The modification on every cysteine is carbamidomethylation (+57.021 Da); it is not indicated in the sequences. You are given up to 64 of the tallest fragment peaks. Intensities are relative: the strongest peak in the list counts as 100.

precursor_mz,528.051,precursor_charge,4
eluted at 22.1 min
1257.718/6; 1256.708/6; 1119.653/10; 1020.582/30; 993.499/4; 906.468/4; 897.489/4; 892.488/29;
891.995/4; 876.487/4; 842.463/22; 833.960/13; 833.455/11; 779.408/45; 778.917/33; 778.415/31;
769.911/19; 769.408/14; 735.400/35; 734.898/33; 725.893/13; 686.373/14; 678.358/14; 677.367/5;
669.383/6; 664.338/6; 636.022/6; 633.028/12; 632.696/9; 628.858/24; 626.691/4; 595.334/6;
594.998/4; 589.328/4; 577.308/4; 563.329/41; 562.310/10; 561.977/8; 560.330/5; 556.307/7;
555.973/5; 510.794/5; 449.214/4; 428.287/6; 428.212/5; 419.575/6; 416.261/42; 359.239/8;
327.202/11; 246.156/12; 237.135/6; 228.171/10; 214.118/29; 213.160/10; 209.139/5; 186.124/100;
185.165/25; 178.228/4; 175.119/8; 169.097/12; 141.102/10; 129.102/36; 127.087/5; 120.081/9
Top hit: NVLVKSPN(+0.98)HVKITDFGLAR (prob. 99%)
PTMs: deamidation on N8; Matched intensity: 87%; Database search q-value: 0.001; Order not fixed by the main ion series: N1-V2
Ions assigned:
1257.718/6 y11 M+1; 1256.708/6 y11; 1119.653/10 y10; 1020.582/30 y9; 993.499/4 unassigned; 906.468/4 unassigned; 897.489/4 unassigned; 892.488/29 y8;
891.995/4 y16(2+); 876.487/4 unassigned; 842.463/22 y15(2+); 833.960/13 y15-H2O(2+) M+1; 833.455/11 y15-H2O(2+); 779.408/45 y7; 778.917/33 y14(2+) M+1; 778.415/31 y14(2+);
769.911/19 y14-H2O(2+) M+1; 769.408/14 y14-H2O(2+); 735.400/35 y13(2+) M+1; 734.898/33 y13(2+); 725.893/13 y13-H2O(2+); 686.373/14 y12(2+); 678.358/14 y6; 677.367/5 y12-H2O(2+);
669.383/6 unassigned; 664.338/6 unassigned; 636.022/6 unassigned; 633.028/12 y17(3+) M+1; 632.696/9 y17(3+); 628.858/24 y11(2+); 626.691/4 unassigned; 595.334/6 y16(3+) M+1;
594.998/4 y16(3+); 589.328/4 unassigned; 577.308/4 int(PN(+0.98)HVK); 563.329/41 y5; 562.310/10 y15(3+) M+1; 561.977/8 y15(3+); 560.330/5 y10(2+); 556.307/7 unassigned;
555.973/5 unassigned; 510.794/5 y9(2+); 449.214/4 int(PN(+0.98)HV); 428.287/6 int(LVKS); 428.212/5 int(KSPN(+0.98)); 419.575/6 y11(3+); 416.261/42 y4; 359.239/8 y3;
327.202/11 b3; 246.156/12 y2; 237.135/6 int(HV); 228.171/10 int(VK); 214.118/29 b2; 213.160/10 int(VL); 209.139/5 int(HV-CO); 186.124/100 a2;
185.165/25 int(VL-CO); 178.228/4 unassigned; 175.119/8 y1; 169.097/12 unassigned; 141.102/10 unassigned; 129.102/36 unassigned; 127.087/5 unassigned; 120.081/9 Imm-F

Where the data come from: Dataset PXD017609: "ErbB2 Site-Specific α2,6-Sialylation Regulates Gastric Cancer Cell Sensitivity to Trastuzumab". The sample was taken from Homo sapiens. Experimental condition: material: ErbB2 immunoprecipitate, gel band. The proteins had been digested by trypsin. Mass spectrometer: Orbitrap Fusion. Fragmentation method: HCD.